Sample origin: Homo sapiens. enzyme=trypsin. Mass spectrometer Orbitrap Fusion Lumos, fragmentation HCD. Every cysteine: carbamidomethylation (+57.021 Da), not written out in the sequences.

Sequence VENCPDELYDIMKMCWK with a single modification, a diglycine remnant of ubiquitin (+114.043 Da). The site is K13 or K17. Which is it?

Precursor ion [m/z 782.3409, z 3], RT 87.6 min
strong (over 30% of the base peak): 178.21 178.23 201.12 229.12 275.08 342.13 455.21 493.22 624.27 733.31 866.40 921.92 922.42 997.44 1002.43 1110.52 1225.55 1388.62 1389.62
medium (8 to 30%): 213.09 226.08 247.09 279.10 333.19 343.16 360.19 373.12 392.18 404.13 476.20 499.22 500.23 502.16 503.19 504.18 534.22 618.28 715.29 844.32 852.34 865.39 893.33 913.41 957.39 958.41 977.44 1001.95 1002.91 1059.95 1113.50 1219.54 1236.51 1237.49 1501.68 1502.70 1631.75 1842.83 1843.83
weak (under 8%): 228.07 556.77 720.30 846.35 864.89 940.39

With the modification at K13, the peptide reads VENCPDELYDIMK(gg)MCWK. Take y2 at 333.19, y3 at 493.22 and y4 at 624.27: this evidence fits K13 and not K17.

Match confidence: 99%
Ions assigned:
y6: 997.44
a2: 201.12
y13(2+) M+1: 922.42
y5: 866.40
y9 M+1: 1389.62
y8: 1225.55
b2: 229.12
y9: 1388.62
y4: 624.27
internal-PDE: 342.13
y13(2+): 921.92
internal-PDELYD: 733.31
y3: 493.22
y7: 1110.52
internal-NC: 275.08
internal-PDEL: 455.21
y13 M+1: 1843.83
y2: 333.19
b3: 343.16
y10 M+1: 1502.70
b4: 503.19
internal-PD: 213.09
y13: 1842.83
y10: 1501.68
internal-YD: 279.10
internal-CPDE: 502.16
y13-NH3(2+): 913.41
internal-NC-CO: 247.09
b8: 957.39
b7: 844.32
y12-NH3(2+) M+1: 865.39
y3-NH3: 476.20
internal-LYD: 392.18
y6(2+): 499.22
internal-CPD: 373.12
internal-ENC: 404.13
internal-K(gg)MC: 534.22
y12-NH3(2+): 864.89
b8-NH3: 940.39